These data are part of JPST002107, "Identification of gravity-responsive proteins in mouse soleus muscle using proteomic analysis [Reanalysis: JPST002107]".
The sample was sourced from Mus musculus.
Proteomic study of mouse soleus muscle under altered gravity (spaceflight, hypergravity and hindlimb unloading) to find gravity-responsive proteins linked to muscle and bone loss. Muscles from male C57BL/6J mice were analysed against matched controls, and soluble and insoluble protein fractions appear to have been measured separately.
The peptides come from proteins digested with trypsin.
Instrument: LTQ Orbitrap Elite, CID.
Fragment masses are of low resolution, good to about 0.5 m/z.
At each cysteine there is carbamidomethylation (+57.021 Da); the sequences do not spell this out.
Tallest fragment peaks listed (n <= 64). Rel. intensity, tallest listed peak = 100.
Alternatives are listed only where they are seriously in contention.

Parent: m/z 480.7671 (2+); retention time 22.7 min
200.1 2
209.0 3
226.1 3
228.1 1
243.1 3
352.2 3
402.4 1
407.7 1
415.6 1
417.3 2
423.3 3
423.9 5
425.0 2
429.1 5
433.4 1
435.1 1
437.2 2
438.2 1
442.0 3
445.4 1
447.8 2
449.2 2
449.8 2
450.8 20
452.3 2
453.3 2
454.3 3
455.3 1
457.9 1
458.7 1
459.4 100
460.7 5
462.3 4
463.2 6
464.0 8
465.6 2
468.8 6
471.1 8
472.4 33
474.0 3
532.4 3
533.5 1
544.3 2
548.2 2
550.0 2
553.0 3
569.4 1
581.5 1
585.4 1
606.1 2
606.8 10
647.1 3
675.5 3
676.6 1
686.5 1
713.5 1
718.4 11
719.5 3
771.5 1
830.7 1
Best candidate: NKWDK[Carbamyl]VK [tentative]; or NKWDKVK[Carbamyl] [speculative]
Positional isomers that this scan does not fully resolve.
Measured neutral mass: 959.520 Da
Fragment ions for the first candidate: b2-NH3 at 226.1; b2 at 243.1; y3 at 417.3; y6++ at 423.9; b3 at 429.1; y4 at 532.4; y4 isotope at 533.5; y5 at 718.4; y5 isotope at 719.5